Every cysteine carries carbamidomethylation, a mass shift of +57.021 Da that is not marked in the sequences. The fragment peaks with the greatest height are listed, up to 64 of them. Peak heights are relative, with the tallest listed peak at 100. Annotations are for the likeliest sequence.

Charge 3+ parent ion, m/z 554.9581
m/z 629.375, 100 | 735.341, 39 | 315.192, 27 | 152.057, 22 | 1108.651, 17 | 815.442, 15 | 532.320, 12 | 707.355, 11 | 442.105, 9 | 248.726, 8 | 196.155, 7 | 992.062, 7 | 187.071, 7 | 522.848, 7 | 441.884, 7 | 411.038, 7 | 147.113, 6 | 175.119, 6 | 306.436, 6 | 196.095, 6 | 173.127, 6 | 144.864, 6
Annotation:
175.12: y1 +R
532.32: y4 +FIP
629.38: y5 +P
315.19: y5²⁺
815.44: y7 +GE
735.34: b6
187.07: int GE
Assignment: RYAQSEIGEPFIPR [90%]
Mods: none | Monoisotopic mass: 1661.8526 Da | Precursor error: -0.1 ppm | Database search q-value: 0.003 | From protein: Vang-like protein (vang-1, H2KY90) | Location: 32-45 | Protein's organism: Caenorhabditis elegans | Measured neutral mass: 1661.852 Da | Specificity: one end was not made by the enzyme | Order not fixed by the main ion series: R1-E6, G8-E9, F11-P13

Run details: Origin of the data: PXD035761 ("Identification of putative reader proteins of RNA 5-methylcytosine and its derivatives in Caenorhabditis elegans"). Source species: Caenorhabditis elegans. Digest: trypsin. Source instrument: Q Exactive. Multiply charged fragments may be listed at their singly charged m/z, since the data were charge-deconvoluted.